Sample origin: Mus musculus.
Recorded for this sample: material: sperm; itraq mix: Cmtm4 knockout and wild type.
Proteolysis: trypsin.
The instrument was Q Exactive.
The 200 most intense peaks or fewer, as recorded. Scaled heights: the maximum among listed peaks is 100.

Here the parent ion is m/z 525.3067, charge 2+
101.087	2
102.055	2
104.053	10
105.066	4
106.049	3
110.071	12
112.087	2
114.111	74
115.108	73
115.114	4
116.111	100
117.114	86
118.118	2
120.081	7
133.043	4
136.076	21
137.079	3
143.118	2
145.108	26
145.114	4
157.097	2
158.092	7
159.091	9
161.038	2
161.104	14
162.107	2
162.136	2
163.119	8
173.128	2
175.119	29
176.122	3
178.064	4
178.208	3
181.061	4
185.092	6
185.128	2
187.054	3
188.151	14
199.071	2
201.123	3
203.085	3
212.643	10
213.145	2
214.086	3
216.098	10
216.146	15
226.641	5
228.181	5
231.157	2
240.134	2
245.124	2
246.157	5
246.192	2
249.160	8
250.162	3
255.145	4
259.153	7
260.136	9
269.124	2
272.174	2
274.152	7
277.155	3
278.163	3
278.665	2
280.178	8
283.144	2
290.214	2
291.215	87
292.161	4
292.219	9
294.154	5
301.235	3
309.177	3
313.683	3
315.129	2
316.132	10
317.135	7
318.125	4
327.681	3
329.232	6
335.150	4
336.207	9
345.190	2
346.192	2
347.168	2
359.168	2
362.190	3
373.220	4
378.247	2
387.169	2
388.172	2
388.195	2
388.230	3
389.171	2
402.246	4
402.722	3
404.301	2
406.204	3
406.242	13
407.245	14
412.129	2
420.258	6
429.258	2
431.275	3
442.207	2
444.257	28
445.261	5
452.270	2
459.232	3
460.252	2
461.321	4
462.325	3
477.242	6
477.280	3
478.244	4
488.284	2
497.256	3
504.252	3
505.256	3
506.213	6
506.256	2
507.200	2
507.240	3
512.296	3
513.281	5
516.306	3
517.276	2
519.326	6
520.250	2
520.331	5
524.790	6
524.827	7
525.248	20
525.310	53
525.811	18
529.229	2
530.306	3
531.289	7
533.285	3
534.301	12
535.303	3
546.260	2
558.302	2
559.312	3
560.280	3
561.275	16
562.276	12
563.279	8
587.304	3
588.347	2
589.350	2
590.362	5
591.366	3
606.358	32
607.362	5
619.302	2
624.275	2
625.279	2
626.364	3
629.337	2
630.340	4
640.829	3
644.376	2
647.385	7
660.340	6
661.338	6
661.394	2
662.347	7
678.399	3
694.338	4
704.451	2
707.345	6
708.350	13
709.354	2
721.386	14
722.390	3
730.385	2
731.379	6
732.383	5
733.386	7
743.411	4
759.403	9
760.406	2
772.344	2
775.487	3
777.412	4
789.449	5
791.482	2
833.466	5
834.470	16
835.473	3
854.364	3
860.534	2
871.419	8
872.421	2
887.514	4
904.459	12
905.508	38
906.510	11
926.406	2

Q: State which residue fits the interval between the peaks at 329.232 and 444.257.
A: The difference is 115.025, which corresponds to aspartate (D), residue mass 115.027.

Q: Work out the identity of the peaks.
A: 291.215 [y1] | 406.242 [y2] | 519.326 [y3] | 606.358 [y4] | 721.386 [y5] | 834.470 [y6] | 216.146 [b1] | 329.232 [b2] | 444.257 [b3] | 531.289 [b4] | 644.376 [b5] | 759.403 [b6] | 388.230 [y2-H2O] | 588.347 [y4-H2O] | 513.281 [b4-H2O] | 626.364 [b5-H2O] | 188.151 [a1] | 301.235 [a2] | 516.306 [precursor-H2O++] | 525.310 [precursor++] | 145.108 [cleaved tag] | 114.111 [tag reporter] | 115.108 [tag reporter] | 115.114 [tag reporter] | 116.111 [tag reporter] | 117.114 [tag reporter] | 118.118 [tag reporter iso1] | 292.219 [y1 iso1] | 445.261 [b3 iso1] | 525.811 [precursor++ iso1] | 607.362 [y4 iso1] | 722.390 [y5 iso1] | 760.406 [b6 iso1] | 835.473 [y6 iso1]

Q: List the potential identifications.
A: (itraq4)-ALDSLDK(itraq4) (99%)

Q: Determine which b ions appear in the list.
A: b1, b2, b3, b4, b5 and b6.

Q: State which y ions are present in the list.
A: y1, y2, y3, y4, y5 and y6.

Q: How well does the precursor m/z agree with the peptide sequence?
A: The m/z should be 525.3077 in theory, so the error is -1.9 ppm.

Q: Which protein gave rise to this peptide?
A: Dynein, axonemal, heavy chain 6 (Dnah6, E9Q0B6), residues 2781 to 2787.